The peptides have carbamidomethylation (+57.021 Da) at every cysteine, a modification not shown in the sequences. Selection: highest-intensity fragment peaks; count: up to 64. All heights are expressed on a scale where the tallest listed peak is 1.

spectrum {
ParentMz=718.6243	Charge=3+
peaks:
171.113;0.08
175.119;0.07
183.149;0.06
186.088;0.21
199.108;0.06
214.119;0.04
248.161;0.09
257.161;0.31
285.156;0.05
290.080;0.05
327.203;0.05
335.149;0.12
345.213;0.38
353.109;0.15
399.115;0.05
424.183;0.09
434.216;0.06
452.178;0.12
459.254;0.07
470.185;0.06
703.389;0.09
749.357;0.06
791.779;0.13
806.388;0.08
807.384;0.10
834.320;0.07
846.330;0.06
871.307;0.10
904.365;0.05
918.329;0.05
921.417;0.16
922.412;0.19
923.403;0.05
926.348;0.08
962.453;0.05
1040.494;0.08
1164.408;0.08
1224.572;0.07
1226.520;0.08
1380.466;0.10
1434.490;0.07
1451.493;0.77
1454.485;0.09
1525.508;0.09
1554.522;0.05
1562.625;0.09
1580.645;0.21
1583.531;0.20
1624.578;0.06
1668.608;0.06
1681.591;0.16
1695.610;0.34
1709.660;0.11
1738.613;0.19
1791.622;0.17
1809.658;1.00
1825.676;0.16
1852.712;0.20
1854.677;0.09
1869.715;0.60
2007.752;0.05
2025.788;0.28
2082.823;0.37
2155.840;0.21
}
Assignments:
248.161  y2
345.213  y3
459.254  y4
703.389  y6
962.453  y9
1709.660  y15
1869.715  y16
2025.788  y18
2082.823  y19
186.088  b3
285.156  b4
1451.493  b14
1695.610  b16
1809.658  b17
2007.752  b19
327.203  y3-H2O
846.330  y15-H2O²⁺
1852.712  y16-NH3
926.348  y16-H2O²⁺
1791.622  b17-H2O
257.161  a4
171.113  internal PT-CO
199.108  internal PT
214.119  internal GGV
Putative IDs:
- AGGVCEGTVCYSGDMLNPTK with a calcium ion in place of two protons (+37.947 Da) (unlocalised) - 90%
From protein: Pyruvate carboxylase (SMACR_05967, A0A8S8ZUM7); Position in protein: 669-688

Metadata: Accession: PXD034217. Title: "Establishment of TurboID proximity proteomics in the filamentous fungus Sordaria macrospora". The sample was prepared from Sordaria macrospora. Sample conditions: material: mycelium; medium: Sordaria Westergaard's medium with 50 nM biotin and 40 mg/L arginine; time: 4 days growth; treatment: biotin boost 10 µM, 30 min; extract: biotin affinity purification (Strep-Tactin). Digestion was done with trypsin. MS/MS acquired on Q Exactive HF. Multiply charged fragments may be listed at their singly charged m/z, since the data were charge-deconvoluted.